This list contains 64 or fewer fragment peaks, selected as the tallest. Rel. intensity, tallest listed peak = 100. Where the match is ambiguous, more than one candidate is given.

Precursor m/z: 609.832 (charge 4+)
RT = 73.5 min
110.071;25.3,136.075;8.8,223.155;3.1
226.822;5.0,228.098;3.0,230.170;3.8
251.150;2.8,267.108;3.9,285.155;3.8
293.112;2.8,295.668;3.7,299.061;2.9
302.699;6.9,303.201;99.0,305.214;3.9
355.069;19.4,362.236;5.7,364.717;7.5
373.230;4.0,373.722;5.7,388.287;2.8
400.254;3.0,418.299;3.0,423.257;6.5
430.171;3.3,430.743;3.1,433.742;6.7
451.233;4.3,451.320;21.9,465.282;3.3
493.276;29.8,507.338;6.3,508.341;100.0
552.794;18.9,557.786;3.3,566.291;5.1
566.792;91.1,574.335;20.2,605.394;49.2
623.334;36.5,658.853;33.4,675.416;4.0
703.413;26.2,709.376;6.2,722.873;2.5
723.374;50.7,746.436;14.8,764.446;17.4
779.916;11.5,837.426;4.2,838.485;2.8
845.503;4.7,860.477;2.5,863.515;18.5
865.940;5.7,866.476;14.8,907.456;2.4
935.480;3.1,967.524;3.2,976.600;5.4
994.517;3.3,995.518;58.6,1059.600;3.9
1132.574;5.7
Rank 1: (tmtpro)-GMPLYEHIAELN(deam)GTPGK(tmtpro)
Certainty: 0.60
Runners-up: nothing close
Neutral mass: 2435.299 Da
Assignments: 451.32 -> y1, 508.34 -> y2, 605.39 -> y3, 303.20 -> y3++, 362.24 -> b1, 493.28 -> b2, 703.41 -> b4, 866.48 -> b5, 995.52 -> b6, 1132.57 -> b7, 566.79 -> b7++, 623.33 -> b8++, 658.85 -> b9++, 723.37 -> b10++, 779.92 -> b11++, 837.43 -> b12++, 865.94 -> b13++, 746.44 -> y5-NH3, 373.23 -> y5-H2O++, 373.72 -> y5-NH3++, 860.48 -> y6-H2O, 430.74 -> y6-H2O++, 557.79 -> b7-H2O++, 907.46 -> b14-H2O++, 465.28 -> a2, 675.42 -> a4, 838.49 -> a5, 967.52 -> a6, 223.16 -> internal HI-CO, 251.15 -> internal HI, 267.11 -> internal EH, 293.11 -> internal YE, 430.17 -> internal YEH, 451.23 -> internal EHIA, 110.07 -> H immonium, 136.08 -> Y immonium, 305.21 -> cleaved tag

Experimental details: Proteolysis: trypsin. Spectra from Orbitrap Fusion Lumos.